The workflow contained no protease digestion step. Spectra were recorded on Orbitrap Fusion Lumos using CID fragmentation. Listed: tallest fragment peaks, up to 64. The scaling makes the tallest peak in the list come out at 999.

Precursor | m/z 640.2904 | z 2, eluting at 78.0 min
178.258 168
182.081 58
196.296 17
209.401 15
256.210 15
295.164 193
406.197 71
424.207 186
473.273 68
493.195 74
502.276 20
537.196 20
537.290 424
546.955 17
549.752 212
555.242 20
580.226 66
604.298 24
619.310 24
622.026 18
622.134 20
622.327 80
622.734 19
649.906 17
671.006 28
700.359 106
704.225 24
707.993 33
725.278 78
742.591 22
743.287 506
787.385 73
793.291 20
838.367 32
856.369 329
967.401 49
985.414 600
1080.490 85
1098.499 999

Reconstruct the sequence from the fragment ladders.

Converting the precursor at m/z 640.2904 (2+) to neutral mass gives 1278.566 Da.

y series, read from the C-terminus, starting from water plus a proton (19.018):
y1 182.081: +163.063 = Y
y2 295.164: +113.083 = L/I
y3 424.207: +129.043 = E
y4 537.290: +113.083 = L/I
y5 700.359: +163.069 = Y
y6 787.385: +87.026 = S
The last y ion falls 492.19 short of MH+, which corresponds to an unresolved gap

b series (read from the N-terminus; start 1.007, a proton):
b(n) 493.195: +492.188 = an unresolved gap
b(n) 580.226: +87.031 = S
b(n) 743.287: +163.061 = Y
b(n) 856.369: +113.082 = L/I
b(n) 985.414: +129.045 = E
b(n) 1098.499: +113.085 = L/I
(MH+ - H2O) less the final b ion: 163.06 = Y

Partial sequence: {492.188}SYLELY. Mass does not tell L from I, so L stands for either.

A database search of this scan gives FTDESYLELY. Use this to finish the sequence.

- FTDE: calculated 492.186, observed 492.188
Calculated mass 1278.566 Da; observed 1278.566 Da.

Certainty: confident
Explained peaks: 1098.499 (b9), 985.414 (b8), 743.287 (b6), 537.290 (y4), 856.369 (b7), 295.164 (y2), 424.207 (y3), 700.359 (y5), 1080.490 (b9-H2O), 725.278 (b6-H2O), 493.195 (b4), 787.385 (y6), 406.197 (y3-H2O), 580.226 (b5), 182.081 (y1), 967.401 (b8-H2O), 838.367 (b7-H2O)